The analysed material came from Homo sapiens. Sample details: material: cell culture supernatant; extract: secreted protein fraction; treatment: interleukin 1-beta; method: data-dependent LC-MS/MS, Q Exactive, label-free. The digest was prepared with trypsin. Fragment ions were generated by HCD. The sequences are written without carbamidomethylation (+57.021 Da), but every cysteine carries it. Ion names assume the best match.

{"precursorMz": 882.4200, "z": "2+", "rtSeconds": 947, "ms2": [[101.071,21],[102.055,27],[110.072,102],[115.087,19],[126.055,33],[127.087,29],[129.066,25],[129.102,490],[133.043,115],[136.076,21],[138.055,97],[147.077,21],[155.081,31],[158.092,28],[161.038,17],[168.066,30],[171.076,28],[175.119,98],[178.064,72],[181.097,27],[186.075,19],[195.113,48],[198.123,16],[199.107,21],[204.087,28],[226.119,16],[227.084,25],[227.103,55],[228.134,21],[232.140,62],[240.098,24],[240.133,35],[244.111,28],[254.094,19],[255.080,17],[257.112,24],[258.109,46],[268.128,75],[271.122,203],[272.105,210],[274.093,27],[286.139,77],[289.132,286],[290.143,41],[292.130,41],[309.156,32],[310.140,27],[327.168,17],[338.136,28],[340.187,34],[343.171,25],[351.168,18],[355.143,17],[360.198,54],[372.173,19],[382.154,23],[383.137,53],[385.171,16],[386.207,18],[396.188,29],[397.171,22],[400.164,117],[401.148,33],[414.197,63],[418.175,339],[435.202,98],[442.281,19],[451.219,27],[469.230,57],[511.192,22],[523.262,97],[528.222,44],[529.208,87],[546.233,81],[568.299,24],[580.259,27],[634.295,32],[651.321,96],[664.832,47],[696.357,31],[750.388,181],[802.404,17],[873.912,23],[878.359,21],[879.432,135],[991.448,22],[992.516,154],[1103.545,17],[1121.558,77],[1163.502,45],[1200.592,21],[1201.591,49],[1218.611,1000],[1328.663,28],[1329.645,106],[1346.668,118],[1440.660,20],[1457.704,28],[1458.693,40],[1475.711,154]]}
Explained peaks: y1 at 175.12 | y2 at 232.14 | y3 at 360.20 | y4 at 523.26 | y5 at 651.32 | y6 at 750.39 | y7 at 879.43 | y8 at 992.52 | y9 at 1121.56 | y10 at 1218.61 | y11 at 1346.67 | y12 at 1475.71 | y13++ at 802.40 | b2 at 289.13 | b3 at 418.18 | b4 at 546.23 | y1-NH3 at 158.09 | y3-NH3 at 343.17 | y5-NH3 at 634.30 | y9-H2O at 1103.55 | y10-H2O at 1200.59 | y10-NH3 at 1201.59 | y11-H2O at 1328.66 | y11-NH3 at 1329.65 | y11-H2O++ at 664.83 | y12-H2O at 1457.70 | y12-NH3 at 1458.69 | b2-H2O at 271.12 | b2-NH3 at 272.11 | b3-H2O at 400.16 | b3-NH3 at 401.15 | b4-H2O at 528.22 | b4-NH3 at 529.21 | a1 at 133.04 | precursor-NH3++ at 873.91 | QP-CO internal at 198.12 | PE-CO internal at 199.11 | QP internal at 226.12 | PE internal at 227.10 | VQ internal at 228.13 | EQ-H2O internal at 240.10 | EQ internal at 258.11 | QY internal at 292.13 | PEL internal at 340.19 | ELE internal at 372.17 | PELE internal at 469.23 | PELEV internal at 568.30 | PELEVQ internal at 696.36 | imm Q at 101.07 | imm E at 102.06 | imm Y at 136.08
ID: CKEQPELEVQYQGR (prob. 0.99)
Chemical formula: C74H118N22O26S
Theoretical neutral mass: 1762.8308 Da
Bonds covered: 13 of 13
From protein: Follistatin (FST, P19883)
Position in protein: 150-163
Taxon: Homo sapiens
Neutral mass: 1762.825 Da
Order not shown by the fragments: none